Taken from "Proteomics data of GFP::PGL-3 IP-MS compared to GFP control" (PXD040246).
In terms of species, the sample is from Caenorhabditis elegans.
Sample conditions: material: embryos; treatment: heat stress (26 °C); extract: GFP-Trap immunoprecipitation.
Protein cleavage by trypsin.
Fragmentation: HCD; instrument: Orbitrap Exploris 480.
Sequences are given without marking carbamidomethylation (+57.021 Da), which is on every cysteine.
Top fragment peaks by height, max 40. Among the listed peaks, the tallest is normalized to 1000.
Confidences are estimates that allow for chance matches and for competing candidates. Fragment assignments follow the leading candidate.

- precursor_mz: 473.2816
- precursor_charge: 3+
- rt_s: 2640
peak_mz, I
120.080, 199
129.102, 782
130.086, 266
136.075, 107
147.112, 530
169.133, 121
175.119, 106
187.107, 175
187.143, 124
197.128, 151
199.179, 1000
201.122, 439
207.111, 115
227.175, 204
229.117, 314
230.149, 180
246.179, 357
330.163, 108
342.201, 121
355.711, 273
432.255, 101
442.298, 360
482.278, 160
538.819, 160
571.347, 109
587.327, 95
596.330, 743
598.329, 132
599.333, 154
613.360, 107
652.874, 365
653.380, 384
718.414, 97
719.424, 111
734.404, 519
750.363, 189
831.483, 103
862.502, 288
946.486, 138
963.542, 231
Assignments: 147.112 y1, 246.179 y2, 442.298 y4, 571.347 y5, 734.404 y6, 862.502 y7, 963.542 y8, 482.278 y8++, 538.819 y9++, 596.330 y10++, 652.874 y11++, 227.175 b2, 342.201 b3, 129.102 y1-H2O, 130.086 y1-NH3, 587.327 y10-H2O++, 199.179 a2, 169.133 internal PV-CO, 197.128 internal PV, 201.122 internal ID-CO, 229.117 internal ID, 230.149 internal TK, 330.163 internal DLT, 136.075 imm. Y, 653.380 y11++ M+1
Interpretation: IIDLTKYEPVVK
Estimated confidence: 0.99
Modified residues: none
Calculated monoisotopic mass: 1416.8228 Da
Precursor mass error: +0.1 ppm
Backbone bonds with an ion: 10 of 11
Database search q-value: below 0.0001
Protein match: WD_REPEATS_REGION domain-containing protein (pwp-1, Q9NAQ2)
Residues: 452-463
Organism: Caenorhabditis elegans
Precursor neutral mass: 1416.823 Da
Residues the ladder does not order: P9-V10